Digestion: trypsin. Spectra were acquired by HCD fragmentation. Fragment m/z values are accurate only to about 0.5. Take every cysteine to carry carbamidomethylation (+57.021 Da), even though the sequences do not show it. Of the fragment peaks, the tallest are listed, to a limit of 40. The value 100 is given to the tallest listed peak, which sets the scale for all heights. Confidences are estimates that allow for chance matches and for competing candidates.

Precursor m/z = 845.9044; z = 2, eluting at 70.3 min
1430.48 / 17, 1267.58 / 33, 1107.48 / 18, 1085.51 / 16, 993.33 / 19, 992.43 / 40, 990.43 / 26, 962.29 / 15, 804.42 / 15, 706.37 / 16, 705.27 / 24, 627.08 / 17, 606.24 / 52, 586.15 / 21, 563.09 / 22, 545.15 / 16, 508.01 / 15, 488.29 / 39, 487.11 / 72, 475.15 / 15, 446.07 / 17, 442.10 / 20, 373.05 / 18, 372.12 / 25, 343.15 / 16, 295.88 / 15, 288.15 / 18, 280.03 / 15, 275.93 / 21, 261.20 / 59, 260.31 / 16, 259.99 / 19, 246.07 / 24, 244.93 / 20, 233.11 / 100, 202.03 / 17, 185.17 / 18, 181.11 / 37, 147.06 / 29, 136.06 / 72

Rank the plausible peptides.
FLYCDGMVVMNTLK
Match confidence: very high, 99%

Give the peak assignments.
a2 233.11
imm(Y) 136.06
b2 261.20
y5 606.24
y9 992.43
y11 1267.58
y1 147.06
y6 705.27
y9 isotope 993.33
y2 259.99
y10 1107.48
y12 1430.48
y3-H2O 343.15
b9 1085.51
y7 804.42
y4 475.15

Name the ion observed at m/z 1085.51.
The ion b9 accounts for m/z 1085.51: the first 9 residues (FLYCDGMVV), charge 1+.

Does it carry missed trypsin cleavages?
Missed cleavages: none.

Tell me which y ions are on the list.
y1, y2, y4, y5, y6, y7, y9, y10, y11 and y12.

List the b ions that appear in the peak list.
b2 and b9.